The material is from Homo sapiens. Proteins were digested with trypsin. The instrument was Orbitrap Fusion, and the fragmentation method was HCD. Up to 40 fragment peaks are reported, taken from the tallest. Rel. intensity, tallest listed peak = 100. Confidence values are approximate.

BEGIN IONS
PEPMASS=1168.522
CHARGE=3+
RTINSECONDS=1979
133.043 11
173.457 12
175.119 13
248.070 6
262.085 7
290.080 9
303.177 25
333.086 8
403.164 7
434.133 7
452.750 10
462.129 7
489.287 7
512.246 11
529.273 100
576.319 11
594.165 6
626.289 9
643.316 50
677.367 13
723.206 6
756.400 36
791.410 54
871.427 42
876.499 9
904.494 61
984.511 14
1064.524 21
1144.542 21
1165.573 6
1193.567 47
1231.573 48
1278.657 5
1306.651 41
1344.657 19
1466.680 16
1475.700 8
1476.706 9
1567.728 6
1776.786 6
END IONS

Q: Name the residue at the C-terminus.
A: Arginine, i.e. R.

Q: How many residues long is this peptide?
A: 28 amino acid residues.

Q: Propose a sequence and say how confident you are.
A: [TMT6plex]-ASTSTNIC[Carbamidomethyl]ELC[Carbamidomethyl]TC[Carbamidomethyl]GDEMLSC[Carbamidomethyl]IDLNPEQR
P(correct): 99%
Other possibilities: none found

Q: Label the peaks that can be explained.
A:
m/z 133.04: Imm-C(cam)
m/z 175.12: y1
m/z 248.07: int(SC[Carbamidomethyl])
m/z 262.09: int(C[Carbamidomethyl]T)
m/z 290.08: int(C[Carbamidomethyl]E)
m/z 303.18: y2
m/z 333.09: int(C[Carbamidomethyl]GD)
m/z 403.16: int(IC[Carbamidomethyl]E)
m/z 434.13: int(TC[Carbamidomethyl]GD)
m/z 462.13: int(C[Carbamidomethyl]GDE)
m/z 489.29: b3
m/z 512.25: y4-NH3
m/z 529.27: y4
m/z 576.32: b4
m/z 626.29: y5-NH3
m/z 643.32: y5
m/z 677.37: b5
m/z 756.40: y6
m/z 791.41: b6
m/z 871.43: y7
m/z 876.50: a7
m/z 904.49: b7
m/z 984.51: y8
m/z 1064.52: b8
m/z 1144.54: y9
m/z 1165.57: a9
m/z 1193.57: b9
m/z 1231.57: y10
m/z 1278.66: a10
m/z 1306.65: b10
m/z 1344.66: y11
m/z 1466.68: b11
m/z 1475.70: y12
m/z 1476.71: y12 isotope
m/z 1567.73: b12
m/z 1776.79: y15

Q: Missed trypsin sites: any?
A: Zero.